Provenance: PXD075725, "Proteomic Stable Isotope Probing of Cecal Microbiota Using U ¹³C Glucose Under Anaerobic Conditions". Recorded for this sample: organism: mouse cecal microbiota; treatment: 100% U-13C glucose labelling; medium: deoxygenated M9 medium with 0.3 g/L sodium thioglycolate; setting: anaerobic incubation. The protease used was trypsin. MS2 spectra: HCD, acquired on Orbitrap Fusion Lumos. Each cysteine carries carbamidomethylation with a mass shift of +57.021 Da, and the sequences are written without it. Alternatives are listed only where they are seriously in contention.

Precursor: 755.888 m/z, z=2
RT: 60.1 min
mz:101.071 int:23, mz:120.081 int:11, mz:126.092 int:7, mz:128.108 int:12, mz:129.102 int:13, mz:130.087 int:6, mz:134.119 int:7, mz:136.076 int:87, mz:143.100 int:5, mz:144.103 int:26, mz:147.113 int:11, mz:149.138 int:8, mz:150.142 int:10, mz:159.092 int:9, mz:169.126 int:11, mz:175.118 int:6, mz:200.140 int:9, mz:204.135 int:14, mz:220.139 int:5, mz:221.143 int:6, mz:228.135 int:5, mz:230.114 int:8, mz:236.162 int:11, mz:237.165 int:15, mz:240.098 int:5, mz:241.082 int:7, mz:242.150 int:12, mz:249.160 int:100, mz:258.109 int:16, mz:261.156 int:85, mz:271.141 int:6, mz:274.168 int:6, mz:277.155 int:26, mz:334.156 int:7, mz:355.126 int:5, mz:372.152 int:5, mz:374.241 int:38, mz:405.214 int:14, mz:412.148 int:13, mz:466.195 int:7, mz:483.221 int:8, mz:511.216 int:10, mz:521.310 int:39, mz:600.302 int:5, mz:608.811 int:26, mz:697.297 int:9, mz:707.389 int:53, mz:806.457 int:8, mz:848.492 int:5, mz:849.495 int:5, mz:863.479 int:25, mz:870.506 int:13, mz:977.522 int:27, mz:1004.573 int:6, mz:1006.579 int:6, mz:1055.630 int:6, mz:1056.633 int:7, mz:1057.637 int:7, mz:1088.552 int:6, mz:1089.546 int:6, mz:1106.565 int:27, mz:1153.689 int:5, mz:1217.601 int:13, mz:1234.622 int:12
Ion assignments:
ion	m/z
y1	147.113
y2	204.135
y3	261.156
y4	374.241
y5	521.310
y6	707.389
y7	806.457
y8	863.479
y9	977.522
y10	1106.565
y11	1234.622
b2	277.155
b3	405.214
y1-H2O	129.102
y1-NH3	130.087
y10-NH3	1089.546
y11-NH3	1217.601
a2	249.160
internal IGG	228.135
internal QQ[+0.9840]-CO	230.114
internal LQ	242.150
internal QQ[+0.9840]	258.109
internal NGV	271.141
internal WF	334.156
internal QQ[+0.9840]N	372.152
Imm-Q	101.071
Imm-F	120.081
Imm-Y	136.076
Imm-W	159.092
Potential peptides:
1) YLQQ[+0.9840]NGVWFIGGK, probable
2) YLQQN[+0.9840]GVWFIGGK, outside chance
Mods: deamidation on Q4
Calculated monoisotopic mass: 1509.7616 Da
Intensity explained: 70%
Bond coverage: 11 of 12
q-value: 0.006
Order not shown by the fragments: Y1-L2